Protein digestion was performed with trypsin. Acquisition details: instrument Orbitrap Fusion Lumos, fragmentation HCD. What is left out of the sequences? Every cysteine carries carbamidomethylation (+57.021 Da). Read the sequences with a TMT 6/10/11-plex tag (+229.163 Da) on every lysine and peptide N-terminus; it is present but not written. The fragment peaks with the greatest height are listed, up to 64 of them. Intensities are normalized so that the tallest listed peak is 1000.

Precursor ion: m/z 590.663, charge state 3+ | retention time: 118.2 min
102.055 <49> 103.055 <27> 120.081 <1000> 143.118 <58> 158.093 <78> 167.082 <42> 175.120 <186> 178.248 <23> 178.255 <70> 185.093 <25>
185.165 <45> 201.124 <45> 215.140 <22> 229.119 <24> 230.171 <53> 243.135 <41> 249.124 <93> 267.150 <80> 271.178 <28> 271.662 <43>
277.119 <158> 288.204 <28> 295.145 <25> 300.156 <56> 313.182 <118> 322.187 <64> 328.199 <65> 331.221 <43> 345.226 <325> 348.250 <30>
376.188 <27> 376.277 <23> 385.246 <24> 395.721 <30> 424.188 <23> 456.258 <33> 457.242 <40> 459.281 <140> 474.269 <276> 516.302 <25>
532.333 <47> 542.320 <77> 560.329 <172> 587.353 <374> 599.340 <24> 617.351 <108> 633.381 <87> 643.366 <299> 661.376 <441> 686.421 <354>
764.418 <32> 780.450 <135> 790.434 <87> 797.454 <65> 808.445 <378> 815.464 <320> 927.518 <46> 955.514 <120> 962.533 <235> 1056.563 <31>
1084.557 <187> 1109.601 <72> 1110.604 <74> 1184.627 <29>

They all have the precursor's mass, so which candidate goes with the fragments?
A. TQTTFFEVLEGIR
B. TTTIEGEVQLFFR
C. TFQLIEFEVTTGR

Candidate A. b and y ions that find a matching peak: 16 for A, 3 for B and 2 for C.

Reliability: 99%
Annotation:
- 175.120: y1
- 288.204: y2
- 345.226: y3
- 474.269: y4
- 587.353: y5
- 686.421: y6
- 815.464: y7
- 962.533: y8
- 1109.601: y9
- 331.221: b1
- 459.281: b2
- 560.329: b3
- 661.376: b4
- 808.445: b5
- 955.514: b6
- 1084.557: b7
- 158.093: y1-NH3
- 271.178: y2-NH3
- 328.199: y3-NH3
- 456.258: y4-H2O
- 457.242: y4-NH3
- 797.454: y7-H2O
- 542.320: b3-H2O
- 643.366: b4-H2O
- 790.434: b5-H2O
- 532.333: a3
- 633.381: a4
- 780.450: a5
- 927.518: a6
- 1056.563: a7
- 201.124: int EV-CO
- 215.140: int LE-CO
- 229.119: int EV
- 243.135: int LE
- 249.124: int TF
- 267.150: int FF-CO
- 277.119: int FE
- 295.145: int FF
- 300.156: int LEG
- 376.188: int FEV
- 424.188: int FFE
- 102.055: imm E
- 120.081: imm F
- 230.171: tag ion
- 1110.604: y9 iso1